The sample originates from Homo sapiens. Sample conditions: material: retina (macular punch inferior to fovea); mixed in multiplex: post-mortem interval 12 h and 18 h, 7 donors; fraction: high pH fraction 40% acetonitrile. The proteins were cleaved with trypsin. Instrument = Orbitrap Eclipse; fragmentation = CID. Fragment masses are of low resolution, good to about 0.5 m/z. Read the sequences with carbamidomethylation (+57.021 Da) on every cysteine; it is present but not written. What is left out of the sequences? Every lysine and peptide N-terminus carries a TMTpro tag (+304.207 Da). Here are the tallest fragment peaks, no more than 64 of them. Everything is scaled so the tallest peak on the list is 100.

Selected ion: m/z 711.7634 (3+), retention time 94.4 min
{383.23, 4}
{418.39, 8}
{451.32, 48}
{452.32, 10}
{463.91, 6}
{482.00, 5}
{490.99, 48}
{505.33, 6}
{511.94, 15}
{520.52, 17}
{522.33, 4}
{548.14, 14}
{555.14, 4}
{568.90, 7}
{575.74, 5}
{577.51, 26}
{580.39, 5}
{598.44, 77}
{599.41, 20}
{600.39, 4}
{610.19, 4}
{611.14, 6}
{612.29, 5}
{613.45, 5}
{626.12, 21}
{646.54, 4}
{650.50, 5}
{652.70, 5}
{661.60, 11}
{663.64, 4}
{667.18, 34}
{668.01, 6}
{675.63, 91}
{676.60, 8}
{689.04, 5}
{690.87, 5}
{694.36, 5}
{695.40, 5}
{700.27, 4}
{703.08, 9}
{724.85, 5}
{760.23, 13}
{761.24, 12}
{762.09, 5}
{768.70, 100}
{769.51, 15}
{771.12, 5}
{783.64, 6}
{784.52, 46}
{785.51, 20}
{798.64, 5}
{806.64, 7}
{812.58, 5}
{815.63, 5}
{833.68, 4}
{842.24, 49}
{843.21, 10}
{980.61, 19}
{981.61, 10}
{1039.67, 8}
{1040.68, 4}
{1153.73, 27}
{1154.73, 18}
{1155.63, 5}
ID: ISPPLNLNPVWFK
How sure: 0.99
Modified residues: only the fixed ones
Elemental formula: C91[13C]14H163N19[15N]4O23
Calculated mass: 2132.2643 Da
Share of listed intensity explained: 73%
Bond coverage: 10 of 12
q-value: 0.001
Source protein: Hydroxysteroid dehydrogenase-like protein 2 (HSDL2, Q6YN16)
Residues: 151-163
Organism: Homo sapiens
Neutral mass: 2132.268 Da
Specificity: one end was not made by the enzyme
Fragment matches: b1+ = 418.39, y1+ = 451.32, y1+ iso1 = 452.32, b6++ = 463.91, y5++ = 490.99, b2+ = 505.33, b7++ = 520.52, y6++ = 548.14, b8++ = 577.51, y2-H2O+ = 580.39, y2+ = 598.44, y2+ iso1 = 599.41, b9++ = 626.12, y8++ = 661.60, b10++ = 675.63, b11++ = 768.70, y3+ = 784.52, y3+ iso1 = 785.51, b5+ = 812.58, b12++ = 842.24, y5+ = 980.61, y5+ iso1 = 981.61, b7+ = 1039.67, b7+ iso1 = 1040.68, b8+ = 1153.73, b8+ iso1 = 1154.73